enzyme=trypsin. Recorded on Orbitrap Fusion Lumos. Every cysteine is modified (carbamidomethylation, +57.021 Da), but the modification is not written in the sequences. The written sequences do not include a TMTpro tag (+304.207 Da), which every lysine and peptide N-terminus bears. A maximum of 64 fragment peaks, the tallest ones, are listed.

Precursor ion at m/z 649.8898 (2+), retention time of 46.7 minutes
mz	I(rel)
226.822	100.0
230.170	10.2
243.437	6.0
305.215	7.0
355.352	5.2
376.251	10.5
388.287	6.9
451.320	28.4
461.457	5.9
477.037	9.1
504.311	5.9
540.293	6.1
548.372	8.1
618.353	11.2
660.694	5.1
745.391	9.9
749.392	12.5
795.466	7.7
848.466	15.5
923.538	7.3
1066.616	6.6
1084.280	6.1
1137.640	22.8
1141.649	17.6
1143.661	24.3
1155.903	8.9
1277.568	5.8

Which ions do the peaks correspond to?
451.320 is y_1 +K, 795.466 is y_4 +NMV, 923.538 is y_6 +GA, 376.251 is b_1 +A, 504.311 is b_3 +GA, 618.353 is b_4 +N, 749.392 is b_5 +M, 848.466 is b_6 +V, 305.215 is intact tag

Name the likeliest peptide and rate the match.
AGANMVK [secure]